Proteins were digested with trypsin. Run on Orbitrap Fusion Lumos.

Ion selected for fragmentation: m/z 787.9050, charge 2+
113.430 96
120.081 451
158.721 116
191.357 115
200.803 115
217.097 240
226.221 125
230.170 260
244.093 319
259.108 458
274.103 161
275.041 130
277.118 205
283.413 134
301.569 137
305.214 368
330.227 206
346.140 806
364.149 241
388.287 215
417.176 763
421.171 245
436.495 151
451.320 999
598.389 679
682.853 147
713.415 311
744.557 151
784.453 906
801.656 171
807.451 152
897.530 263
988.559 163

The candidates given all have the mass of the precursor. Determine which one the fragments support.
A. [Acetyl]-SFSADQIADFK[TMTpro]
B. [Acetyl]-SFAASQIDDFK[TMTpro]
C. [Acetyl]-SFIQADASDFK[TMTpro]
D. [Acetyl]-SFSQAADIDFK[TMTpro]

The answer is [Acetyl]-SFSADQIADFK[TMTpro], option A. How many b and y ions does each candidate match? 7 for A, 4 for B, 4 for C and 5 for D.

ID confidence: 99%
Assignments:
ion	m/z
y1	451.320
y4	784.453
b3-H2O	346.140
b4-H2O	417.176
y2	598.389
b2-H2O	259.108
imm. F	120.081
cleaved tag	305.214
internal DQ	244.093
y3	713.415
y5	897.530
internal FSAD	421.171
b3	364.149
b2	277.118
internal SAD	274.103